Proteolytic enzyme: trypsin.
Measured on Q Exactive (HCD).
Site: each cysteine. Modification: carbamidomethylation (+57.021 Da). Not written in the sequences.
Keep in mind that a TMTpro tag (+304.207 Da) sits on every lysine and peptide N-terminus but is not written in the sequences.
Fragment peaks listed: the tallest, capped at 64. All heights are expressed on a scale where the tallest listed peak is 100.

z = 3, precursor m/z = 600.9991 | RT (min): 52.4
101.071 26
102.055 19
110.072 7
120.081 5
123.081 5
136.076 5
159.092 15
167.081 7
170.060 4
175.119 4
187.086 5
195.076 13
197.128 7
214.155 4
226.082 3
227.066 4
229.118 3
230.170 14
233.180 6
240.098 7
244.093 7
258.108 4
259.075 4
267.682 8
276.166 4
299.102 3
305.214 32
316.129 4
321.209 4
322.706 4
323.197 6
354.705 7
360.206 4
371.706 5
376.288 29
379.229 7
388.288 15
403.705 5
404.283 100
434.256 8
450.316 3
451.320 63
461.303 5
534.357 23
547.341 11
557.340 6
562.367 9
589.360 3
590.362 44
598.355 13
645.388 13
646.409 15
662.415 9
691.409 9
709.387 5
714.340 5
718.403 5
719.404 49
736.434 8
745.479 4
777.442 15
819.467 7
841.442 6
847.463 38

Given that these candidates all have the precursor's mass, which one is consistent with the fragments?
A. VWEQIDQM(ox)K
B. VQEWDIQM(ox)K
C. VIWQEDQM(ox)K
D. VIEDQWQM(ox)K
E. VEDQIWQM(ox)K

Answer A: VWEQIDQM(ox)K.

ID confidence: 0.99
Peaks accounted for: 101.07 -> imm(Q); 102.06 -> imm(E); 159.09 -> imm(W); 229.12 -> int. ID; 240.10 -> int. EQ-H2O; 244.09 -> int. DQ; 258.11 -> int. EQ; 305.21 -> whole tag; 316.13 -> int. WE; 376.29 -> a1; 404.28 -> b1; 451.32 -> y1; 534.36 -> y2-CH4SO; 562.37 -> a2; 590.36 -> b2; 598.36 -> y2; 662.42 -> y3-CH4SO; 691.41 -> a3; 709.39 -> y3-NH3; 719.40 -> b3; 777.44 -> y4-CH4SO; 819.47 -> a4; 841.44 -> y4; 847.46 -> b4